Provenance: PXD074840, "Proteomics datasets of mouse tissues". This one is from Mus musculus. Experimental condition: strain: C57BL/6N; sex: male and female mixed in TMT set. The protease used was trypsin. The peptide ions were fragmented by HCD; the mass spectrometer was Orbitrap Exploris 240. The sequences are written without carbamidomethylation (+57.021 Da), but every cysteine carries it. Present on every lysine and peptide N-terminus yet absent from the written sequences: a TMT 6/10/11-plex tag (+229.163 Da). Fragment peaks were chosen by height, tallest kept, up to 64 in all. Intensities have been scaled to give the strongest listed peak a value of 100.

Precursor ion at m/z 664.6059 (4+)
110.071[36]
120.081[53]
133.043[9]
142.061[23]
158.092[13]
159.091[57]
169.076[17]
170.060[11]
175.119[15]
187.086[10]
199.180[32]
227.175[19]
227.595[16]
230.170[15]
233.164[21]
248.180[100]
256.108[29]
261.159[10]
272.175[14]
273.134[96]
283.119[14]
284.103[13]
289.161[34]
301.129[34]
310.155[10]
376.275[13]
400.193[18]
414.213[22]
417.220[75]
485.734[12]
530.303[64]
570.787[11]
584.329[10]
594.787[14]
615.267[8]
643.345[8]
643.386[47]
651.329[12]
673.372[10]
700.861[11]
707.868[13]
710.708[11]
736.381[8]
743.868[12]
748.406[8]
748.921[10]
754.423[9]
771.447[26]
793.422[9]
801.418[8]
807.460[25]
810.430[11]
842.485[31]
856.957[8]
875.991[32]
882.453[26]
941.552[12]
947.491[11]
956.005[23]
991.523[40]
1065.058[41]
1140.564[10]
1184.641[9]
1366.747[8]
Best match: NWLLFACHVTNEVAQLIQGGR
Reliability: very strong
Modified residues: only the fixed ones | Elemental formula: C116[13C]4H188N33[15N]O32S | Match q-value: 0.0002 | Neutral mass: 2654.394 Da
Annotated peaks: y4 417.220; y5 530.303; imm W 159.091; imm F 120.081; imm H 110.071; y3 289.161; y8 842.485; y7 771.447; y4-NH3 400.193; y1 175.119; intact tag 230.170; y1-NH3 158.092; y9 941.552; y11 1184.641; imm C(cam) 133.043; y7-NH3 754.423; y12 2+ 643.345; b10 2+ 736.381; y13-H2O 1366.747